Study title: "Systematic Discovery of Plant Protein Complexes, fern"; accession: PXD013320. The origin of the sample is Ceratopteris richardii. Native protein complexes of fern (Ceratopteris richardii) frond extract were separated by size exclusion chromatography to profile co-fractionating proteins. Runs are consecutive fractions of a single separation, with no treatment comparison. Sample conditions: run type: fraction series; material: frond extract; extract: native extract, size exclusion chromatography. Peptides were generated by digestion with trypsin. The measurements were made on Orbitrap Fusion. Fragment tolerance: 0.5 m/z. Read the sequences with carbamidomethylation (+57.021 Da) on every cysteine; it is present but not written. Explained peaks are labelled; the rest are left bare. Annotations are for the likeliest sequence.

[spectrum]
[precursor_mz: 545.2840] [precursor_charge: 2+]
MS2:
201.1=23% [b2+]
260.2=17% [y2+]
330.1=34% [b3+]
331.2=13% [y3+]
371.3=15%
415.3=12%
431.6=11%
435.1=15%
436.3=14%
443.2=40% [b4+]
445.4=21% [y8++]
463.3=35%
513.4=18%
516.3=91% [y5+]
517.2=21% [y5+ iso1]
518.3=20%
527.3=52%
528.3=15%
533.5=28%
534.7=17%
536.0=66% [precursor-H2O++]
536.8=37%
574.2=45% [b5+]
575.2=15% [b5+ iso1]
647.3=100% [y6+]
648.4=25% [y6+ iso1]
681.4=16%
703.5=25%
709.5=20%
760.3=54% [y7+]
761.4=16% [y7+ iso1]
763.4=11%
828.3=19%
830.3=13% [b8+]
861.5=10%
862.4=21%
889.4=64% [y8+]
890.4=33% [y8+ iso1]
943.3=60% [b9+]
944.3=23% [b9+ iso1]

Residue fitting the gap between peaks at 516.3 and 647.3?
Observed 131.0, residue mass 131.0, matched to methionine (M).

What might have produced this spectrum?
1. AEEIMGQAIK, probability 99%

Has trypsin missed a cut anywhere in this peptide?
No missed cleavages.

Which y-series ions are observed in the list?
y2, y3, y5, y6, y7 and y8.

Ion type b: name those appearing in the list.
b2, b3, b4, b5, b8 and b9.